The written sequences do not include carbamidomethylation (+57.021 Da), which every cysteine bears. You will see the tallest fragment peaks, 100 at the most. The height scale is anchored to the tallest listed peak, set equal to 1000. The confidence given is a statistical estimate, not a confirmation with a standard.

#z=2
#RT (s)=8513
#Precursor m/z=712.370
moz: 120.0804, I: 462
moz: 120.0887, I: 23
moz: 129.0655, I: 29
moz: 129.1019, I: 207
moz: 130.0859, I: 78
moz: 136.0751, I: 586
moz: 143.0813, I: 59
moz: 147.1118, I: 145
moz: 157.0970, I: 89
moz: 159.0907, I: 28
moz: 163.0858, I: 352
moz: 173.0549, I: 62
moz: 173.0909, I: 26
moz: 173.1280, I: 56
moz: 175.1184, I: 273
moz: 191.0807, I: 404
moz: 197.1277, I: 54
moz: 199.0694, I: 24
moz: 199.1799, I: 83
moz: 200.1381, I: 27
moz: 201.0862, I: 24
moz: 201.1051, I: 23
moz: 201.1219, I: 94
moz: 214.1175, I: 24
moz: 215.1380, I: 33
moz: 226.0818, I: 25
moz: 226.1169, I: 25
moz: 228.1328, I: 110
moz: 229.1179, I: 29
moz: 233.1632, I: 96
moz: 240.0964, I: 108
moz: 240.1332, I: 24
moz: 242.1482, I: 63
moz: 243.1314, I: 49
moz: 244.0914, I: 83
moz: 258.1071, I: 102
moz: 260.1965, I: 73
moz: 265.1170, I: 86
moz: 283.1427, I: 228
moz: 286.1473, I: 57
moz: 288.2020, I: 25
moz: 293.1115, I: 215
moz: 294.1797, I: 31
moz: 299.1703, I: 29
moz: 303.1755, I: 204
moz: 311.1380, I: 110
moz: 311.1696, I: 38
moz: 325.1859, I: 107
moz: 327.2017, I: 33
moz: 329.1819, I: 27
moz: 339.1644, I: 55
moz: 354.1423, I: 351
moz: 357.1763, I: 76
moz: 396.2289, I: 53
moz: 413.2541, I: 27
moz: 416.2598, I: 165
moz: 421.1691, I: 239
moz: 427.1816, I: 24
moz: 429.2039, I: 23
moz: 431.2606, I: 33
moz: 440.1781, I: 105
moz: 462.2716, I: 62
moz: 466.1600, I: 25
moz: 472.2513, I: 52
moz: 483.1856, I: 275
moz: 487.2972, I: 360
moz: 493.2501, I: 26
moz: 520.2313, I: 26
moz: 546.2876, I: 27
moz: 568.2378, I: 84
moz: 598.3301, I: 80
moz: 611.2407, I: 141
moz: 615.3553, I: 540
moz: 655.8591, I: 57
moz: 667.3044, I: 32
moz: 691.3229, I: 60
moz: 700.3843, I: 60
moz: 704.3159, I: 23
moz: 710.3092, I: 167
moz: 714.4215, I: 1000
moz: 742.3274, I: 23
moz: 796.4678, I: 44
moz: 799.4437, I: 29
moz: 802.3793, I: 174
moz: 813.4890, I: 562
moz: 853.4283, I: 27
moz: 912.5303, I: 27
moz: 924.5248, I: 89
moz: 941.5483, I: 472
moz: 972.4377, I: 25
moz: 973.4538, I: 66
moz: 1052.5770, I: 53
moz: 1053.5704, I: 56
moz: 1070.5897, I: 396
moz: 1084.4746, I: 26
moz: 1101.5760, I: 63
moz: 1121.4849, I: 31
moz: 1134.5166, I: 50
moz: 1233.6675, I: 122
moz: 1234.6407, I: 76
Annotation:
120.0804	imm F
136.0751	imm Y
163.0858	a1
175.1184	y1
191.0807	b1
200.1381	internal QV-CO
228.1328	internal QV
240.0964	internal EQ-H2O
242.1482	internal IQ
258.1071	internal EQ
265.1170	internal YE-CO
286.1473	y2-NH3
293.1115	internal YE
299.1703	internal VQA
303.1755	y2
327.2017	internal QVV
339.1644	internal EQV-H2O
354.1423	b2
357.1763	internal EQV
416.2598	y3
421.1691	internal YEQ
483.1856	b3
487.2972	y4
598.3301	y5-NH3
611.2407	b4
615.3553	y5
710.3092	b5
714.4215	y6
796.4678	y7-NH3
813.4890	y7
924.5248	y8-NH3
941.5483	y8
1052.5770	y9-H2O
1053.5704	y9-NH3
1070.5897	y9
Top candidate: (+43.01)-FYEQVVQAIQR (prob. 0.99)
Elemental formula: C64H98N18O19; Intensity explained: 69%; Source protein: Protein pelota homolog (PELO, Q9BRX2); Taxon: Homo sapiens; Neutral mass: 1422.725 Da

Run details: The sample comes from Homo sapiens. Experimental condition: run type: fraction series; strain: HEK293; material: cells; dose: 1 mg peptide; fraction: 01. Protease: trypsin. The fragments were produced by HCD.